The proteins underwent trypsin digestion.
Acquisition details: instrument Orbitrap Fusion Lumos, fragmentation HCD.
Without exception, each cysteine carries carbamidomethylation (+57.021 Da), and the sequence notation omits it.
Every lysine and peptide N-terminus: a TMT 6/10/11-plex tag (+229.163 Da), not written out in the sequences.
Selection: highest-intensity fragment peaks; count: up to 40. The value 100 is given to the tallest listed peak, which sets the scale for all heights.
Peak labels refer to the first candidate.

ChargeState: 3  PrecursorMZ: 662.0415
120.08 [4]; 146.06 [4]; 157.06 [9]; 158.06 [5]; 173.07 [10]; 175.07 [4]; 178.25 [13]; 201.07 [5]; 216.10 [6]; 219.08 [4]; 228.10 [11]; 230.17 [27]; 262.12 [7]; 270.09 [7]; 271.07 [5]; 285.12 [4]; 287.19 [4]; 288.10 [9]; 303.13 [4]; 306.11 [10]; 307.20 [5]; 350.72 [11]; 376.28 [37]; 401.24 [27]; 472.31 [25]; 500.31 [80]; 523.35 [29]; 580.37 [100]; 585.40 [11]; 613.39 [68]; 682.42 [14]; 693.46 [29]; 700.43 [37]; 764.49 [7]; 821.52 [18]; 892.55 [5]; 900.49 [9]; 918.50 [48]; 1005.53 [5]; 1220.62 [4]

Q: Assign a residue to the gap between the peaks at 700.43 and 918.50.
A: Between the peaks lies a gap of 218.07, matching tryptophan (W) with dioxidation, for which the residue mass is 218.07.

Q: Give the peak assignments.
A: 120.08 (immonium F), 157.06 (internal SS-18), 175.07 (internal SS), 216.10 (internal SAG), 230.17 (tag ion), 287.19 (b_1), 288.10 (internal SW[+31.9898]-18), 303.13 (internal SSAG), 306.11 (internal SW[+31.9898]), 376.28 (y_1), 401.24 (b_2), 472.31 (a_3), 500.31 (b_3), 523.35 (y_2), 580.37 (y_3), 585.40 (a_4), 613.39 (b_4), 682.42 (b_5-18), 693.46 (y_4), 700.43 (b_5), 764.49 (y_5), 821.52 (y_6), 892.55 (y_7), 900.49 (b_6-18), 918.50 (b_6), 1005.53 (b_7), 1220.62 (b_10)

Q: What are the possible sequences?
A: GNVISW[+31.9898]SSAGALGFK [fairly confident]

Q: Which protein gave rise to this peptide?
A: Small ribosomal subunit protein uS11 (rpsK, B8G1Z2), residues 39 to 53.

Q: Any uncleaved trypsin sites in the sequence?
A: None were missed.

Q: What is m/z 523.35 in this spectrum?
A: Peak m/z 523.35 -> y_2: the last 2 residues (FK), charge 1+.